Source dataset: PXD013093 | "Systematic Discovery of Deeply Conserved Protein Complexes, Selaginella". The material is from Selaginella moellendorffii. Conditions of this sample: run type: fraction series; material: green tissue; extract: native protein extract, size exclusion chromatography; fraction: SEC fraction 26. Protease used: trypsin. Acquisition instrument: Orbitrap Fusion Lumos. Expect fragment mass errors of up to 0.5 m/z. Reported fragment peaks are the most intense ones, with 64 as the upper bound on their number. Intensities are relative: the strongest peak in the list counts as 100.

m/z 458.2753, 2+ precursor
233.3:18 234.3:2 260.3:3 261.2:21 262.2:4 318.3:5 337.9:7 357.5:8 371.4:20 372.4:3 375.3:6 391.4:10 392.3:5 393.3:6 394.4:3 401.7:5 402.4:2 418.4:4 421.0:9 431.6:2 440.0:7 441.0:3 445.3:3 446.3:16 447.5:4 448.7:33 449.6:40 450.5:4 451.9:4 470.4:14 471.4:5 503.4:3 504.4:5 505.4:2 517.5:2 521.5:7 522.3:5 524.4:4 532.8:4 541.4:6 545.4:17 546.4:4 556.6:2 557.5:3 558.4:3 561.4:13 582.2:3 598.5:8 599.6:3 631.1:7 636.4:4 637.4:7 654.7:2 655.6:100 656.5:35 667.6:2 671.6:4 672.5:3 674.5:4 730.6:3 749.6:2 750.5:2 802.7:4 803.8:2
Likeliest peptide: LFGGAVPVR (prob. 99%)
Modifications: none
Elemental formula: C43H70N12O10
Theoretical neutral mass: 914.5338 Da
Share of listed intensity explained: 59%
Bond coverage: 5 of 8
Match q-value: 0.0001
Precursor neutral mass: 914.536 Da
Residues the ladder does not order: L1-F2, P7-R9
Peaks accounted for: {"a2": 233.3, "b2": 261.2, "b3": 318.3, "y3": 371.4, "y3 isotope": 372.4, "b4": 375.3, "b5": 446.3, "b5 isotope": 447.5, "p-H2O 2+": 449.6, "y4": 470.4, "y4 isotope": 471.4, "y5": 541.4, "b6": 545.4, "b6 isotope": 546.4, "y6": 598.5, "y6 isotope": 599.6, "y7": 655.6, "y7 isotope": 656.5}